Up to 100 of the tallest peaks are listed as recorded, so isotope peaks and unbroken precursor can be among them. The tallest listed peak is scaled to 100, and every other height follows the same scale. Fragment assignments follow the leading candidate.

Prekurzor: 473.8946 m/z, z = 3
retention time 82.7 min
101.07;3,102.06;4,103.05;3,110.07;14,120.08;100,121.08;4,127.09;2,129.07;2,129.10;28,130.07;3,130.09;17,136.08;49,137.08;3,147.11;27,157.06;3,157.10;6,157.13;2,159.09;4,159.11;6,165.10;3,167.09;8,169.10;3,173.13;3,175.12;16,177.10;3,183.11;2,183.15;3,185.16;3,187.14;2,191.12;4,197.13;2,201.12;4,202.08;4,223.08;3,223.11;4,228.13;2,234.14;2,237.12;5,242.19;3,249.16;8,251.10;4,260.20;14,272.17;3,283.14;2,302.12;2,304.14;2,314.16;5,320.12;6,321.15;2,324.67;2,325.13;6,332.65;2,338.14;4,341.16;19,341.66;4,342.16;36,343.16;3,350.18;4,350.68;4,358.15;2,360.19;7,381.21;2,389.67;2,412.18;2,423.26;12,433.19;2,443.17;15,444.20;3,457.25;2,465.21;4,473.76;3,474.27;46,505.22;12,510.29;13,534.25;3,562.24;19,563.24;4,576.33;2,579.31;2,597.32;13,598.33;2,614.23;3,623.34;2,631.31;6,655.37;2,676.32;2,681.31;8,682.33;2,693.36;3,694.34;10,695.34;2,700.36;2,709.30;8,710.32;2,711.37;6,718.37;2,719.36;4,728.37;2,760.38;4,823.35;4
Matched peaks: y1 at 147.11, y2 at 260.20, y3 at 423.26, y4 at 510.29, y5 at 597.32, y6 at 711.37, b2 at 342.16, b3 at 505.22, b4 at 562.24, b6 at 823.35, b6++ at 412.18, y1-H2O at 129.10, y1-NH3 at 130.09, y2-H2O at 242.19, y5-H2O at 579.31, y6-H2O at 693.36, y6-NH3 at 694.34, a2 at 314.16, a4 at 534.25, internal NS at 202.08, internal SY-CO at 223.11, internal SY at 251.10, internal SSY-H2O at 320.12, internal SSY at 338.14, internal H(cam)Y at 358.15, imm(H) at 110.07, imm(F) at 120.08, imm(Y) at 136.08, imm(F) iso1 at 121.08, imm(Y) iso1 at 137.08, b2 iso1 at 343.16, b4 iso1 at 563.24, y5 iso1 at 598.33, y6-NH3 iso1 at 695.34
Match: FH(cam)YGFNSSYLK, 0.55; (cam)-FHYGFNSSYLK, 0.20
The peaks do not settle the modification site.
Neutral mass: 1418.662 Da

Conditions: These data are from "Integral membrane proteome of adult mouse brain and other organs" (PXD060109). This sample is of Mus musculus origin. Sample details: genotype: wild type; material: lung; extract: integral membrane fraction (carbonate-extracted); time: adult. Proteins were digested with trypsin.